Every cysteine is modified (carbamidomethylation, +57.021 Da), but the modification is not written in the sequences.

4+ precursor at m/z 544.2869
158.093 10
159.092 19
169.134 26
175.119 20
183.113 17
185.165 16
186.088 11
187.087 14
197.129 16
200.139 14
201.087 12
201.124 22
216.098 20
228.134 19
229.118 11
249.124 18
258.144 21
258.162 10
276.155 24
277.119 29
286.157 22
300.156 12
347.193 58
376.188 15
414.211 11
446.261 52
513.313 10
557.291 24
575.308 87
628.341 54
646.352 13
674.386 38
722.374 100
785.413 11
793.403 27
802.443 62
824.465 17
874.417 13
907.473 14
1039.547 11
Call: LRKDDPVTNLNNAFEVAEK as its M+1 isotope
Conf.: 0.75
Also possible: LRKDDPVTNLN(deam)NAFEVAEK - 0.10; LRKDDPVTNLNN(deam)AFEVAEK - 0.05
From protein: Alpha-actinin-4 (ACTN4, O43707) | Protein positions: 215-233
Annotated peaks, taking the likeliest candidate: 722.374 y(6)+; 575.308 y(5)+; 347.193 y(3)+; 628.341 b(5)+; 446.261 y(4)+; 277.119 int. FE; 793.403 y(7)+; 169.134 int. PV-CO; 557.291 y(5)-H2O+; 276.155 y(2)+; 201.124 int. VT; 258.144 y(2)-H2O+; 216.098 int. TN; 228.134 int. NL; 249.124 int. FE-CO; 183.113 int. VT-H2O; 824.465 b(7)+; 197.129 int. PV; 376.188 int. FEV; 200.139 int. NL-CO; 201.087 int. AE; 300.156 int. EVA; 229.118 int. EV; 1039.547 b(9)+; 186.088 int. NA; 158.093 int. NA-CO; 513.313 b(4)+

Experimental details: The sample was sourced from Homo sapiens. The sample: material: cell line; strain: COV318. The enzyme used for digestion was trypsin. The experiment used HCD for fragmentation.